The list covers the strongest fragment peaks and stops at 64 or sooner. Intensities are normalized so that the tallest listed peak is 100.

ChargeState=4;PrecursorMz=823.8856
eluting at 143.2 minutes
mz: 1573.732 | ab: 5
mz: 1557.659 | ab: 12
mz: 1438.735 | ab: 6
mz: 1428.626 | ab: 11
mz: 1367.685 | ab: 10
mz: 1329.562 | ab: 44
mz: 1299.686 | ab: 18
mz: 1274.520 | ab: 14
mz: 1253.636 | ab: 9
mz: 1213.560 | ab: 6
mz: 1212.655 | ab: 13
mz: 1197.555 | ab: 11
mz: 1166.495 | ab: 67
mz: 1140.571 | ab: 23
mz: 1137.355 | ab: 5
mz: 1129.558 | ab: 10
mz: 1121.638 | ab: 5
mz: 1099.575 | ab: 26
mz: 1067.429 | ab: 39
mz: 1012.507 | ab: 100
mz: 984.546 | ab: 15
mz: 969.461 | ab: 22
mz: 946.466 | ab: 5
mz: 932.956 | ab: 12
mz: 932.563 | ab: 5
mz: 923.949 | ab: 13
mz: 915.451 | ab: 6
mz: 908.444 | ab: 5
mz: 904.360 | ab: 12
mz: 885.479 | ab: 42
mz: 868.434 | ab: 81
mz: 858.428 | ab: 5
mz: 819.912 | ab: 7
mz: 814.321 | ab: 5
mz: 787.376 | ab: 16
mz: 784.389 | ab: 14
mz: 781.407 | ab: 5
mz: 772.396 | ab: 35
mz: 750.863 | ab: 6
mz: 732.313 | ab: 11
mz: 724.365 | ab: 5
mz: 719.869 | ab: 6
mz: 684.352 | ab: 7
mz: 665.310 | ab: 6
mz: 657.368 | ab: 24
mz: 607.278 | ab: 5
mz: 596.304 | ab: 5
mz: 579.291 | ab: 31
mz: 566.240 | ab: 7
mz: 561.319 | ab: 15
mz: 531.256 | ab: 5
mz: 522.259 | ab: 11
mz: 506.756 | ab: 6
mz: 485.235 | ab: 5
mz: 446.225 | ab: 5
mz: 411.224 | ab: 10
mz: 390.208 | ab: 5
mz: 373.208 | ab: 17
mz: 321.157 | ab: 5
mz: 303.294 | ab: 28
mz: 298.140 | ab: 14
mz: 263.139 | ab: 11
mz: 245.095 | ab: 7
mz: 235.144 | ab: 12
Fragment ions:
mz,ion
566.240,y4
665.310,y5 +V
915.451,y7 +HI
1012.507,y8 +P
506.756,y8^2+
1140.571,y9 +Q
1253.636,y10 +L
1367.685,y11 +N
684.352,y11^2+
1438.735,y12 +A
719.869,y12^2+
784.389,y13^2+ +E
819.912,y14^2+ +A
868.434,y15^2+ +P
579.291,y15^3+
932.956,y16^2+ +E
732.313,b6
904.360,b8 +GD
1067.429,b9 +Y
1166.495,b10 +V
1329.562,b11 +Y
1428.626,b12 +V
1557.659,b13 +E
923.949,y16-H2O^2+
235.144,YV-CO internal
263.139,YV internal
298.140,EPA internal
596.304,PAEANL internal
Interpretation: NSMYHVGDYVYVEPAEANLQPHIVC[Methylthio]IER
How sure: 99%
Elemental formula: C145H218N38O44S3; Theoretical neutral mass: 3291.5151 Da; Explained intensity: 58%; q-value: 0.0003; Protein match: Protein polybromo-1 (Pbrm1, Q8BSQ9)

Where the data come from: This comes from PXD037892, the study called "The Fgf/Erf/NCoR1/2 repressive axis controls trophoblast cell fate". Sample origin: Mus musculus. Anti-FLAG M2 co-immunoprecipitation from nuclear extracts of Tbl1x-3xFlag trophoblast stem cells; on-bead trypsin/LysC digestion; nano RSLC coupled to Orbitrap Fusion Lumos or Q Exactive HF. Sample details: strain: TSGFP trophoblast stem cell line; material: trophoblast stem cells; genotype: Tbl1x-3xFlag overexpression; treatment: PD0325901; dose: 3 µM; extract: anti-FLAG co-immunoprecipitation of nuclear extract, on-bead digest; method: Q Exactive HF. The protein sample was treated with trypsin for digestion. MS/MS fragmentation: HCD.